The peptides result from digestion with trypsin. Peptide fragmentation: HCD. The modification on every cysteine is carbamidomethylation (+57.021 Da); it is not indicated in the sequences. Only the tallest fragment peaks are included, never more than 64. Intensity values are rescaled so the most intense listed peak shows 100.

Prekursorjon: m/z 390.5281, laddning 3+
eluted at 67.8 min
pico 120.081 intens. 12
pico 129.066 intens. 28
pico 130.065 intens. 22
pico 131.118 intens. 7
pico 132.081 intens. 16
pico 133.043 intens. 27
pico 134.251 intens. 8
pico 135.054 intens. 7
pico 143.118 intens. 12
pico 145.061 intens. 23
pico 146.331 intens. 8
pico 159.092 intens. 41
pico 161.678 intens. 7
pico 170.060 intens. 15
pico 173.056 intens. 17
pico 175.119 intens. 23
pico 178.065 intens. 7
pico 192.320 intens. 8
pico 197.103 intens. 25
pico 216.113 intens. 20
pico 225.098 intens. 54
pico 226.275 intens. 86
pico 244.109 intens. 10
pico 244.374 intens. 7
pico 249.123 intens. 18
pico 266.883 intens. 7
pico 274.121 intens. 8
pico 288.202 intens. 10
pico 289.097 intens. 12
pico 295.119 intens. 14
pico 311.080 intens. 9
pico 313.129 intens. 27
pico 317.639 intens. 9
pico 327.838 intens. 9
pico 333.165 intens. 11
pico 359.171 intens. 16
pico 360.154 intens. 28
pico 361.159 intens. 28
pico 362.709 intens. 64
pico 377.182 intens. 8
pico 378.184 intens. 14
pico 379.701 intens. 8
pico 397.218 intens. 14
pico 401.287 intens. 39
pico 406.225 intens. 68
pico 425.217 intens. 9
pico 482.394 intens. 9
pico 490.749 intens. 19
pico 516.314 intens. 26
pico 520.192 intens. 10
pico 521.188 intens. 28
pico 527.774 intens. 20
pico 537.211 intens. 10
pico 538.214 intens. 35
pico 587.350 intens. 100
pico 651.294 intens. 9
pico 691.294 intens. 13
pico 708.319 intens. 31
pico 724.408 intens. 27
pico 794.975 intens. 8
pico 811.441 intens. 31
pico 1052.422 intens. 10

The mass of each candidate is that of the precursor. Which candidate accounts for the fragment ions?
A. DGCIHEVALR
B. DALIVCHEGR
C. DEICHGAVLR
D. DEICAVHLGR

Best fit: A
Match counts for b and y ions: 7 for A, 2 for B, 3 for C and 2 for D.

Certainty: secure, 98%
Marked peaks: [(133.04, "imm C(cam)"), (145.06, "a2"), (173.06, "b2"), (175.12, "y1"), (288.20, "y2"), (362.71, "y6++"), (490.75, "y8-NH3++"), (527.77, "y9++"), (587.35, "y5"), (724.41, "y6")]